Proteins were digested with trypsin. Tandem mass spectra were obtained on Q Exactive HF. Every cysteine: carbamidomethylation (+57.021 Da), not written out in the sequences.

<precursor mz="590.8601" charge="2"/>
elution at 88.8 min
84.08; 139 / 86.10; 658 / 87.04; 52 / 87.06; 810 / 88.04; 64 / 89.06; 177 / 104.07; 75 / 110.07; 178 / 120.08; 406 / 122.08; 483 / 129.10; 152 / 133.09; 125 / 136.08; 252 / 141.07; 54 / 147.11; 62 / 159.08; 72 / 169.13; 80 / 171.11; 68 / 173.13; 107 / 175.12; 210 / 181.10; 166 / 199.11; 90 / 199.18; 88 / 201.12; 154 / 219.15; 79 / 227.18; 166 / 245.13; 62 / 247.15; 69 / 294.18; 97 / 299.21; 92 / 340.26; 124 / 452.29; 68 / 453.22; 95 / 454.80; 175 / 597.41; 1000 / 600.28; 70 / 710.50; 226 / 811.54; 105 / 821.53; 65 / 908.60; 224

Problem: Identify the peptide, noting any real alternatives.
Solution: ASNPTLPVLIR, 99%

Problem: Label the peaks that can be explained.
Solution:
mz,ion
86.10,immonium L/I
87.06,immonium N
141.07,b2-H2O+
159.08,b2+
175.12,y1+
299.21,y5++
453.22,b5-H2O+
454.80,y8++
597.41,y5+
710.50,y6+
811.54,y7+
908.60,y8+

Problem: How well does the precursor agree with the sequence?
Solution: Calc. m/z 590.8561, error +6.8 ppm.

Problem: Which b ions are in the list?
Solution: b2.

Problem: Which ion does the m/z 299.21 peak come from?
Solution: The ion observed at m/z 299.21 is y5++. It represents the last 5 residues (PVLIR), charge 2+.

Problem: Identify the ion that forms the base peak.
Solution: The identity of the m/z 597.41 peak is y5+: the last 5 residues (PVLIR), charge 1+.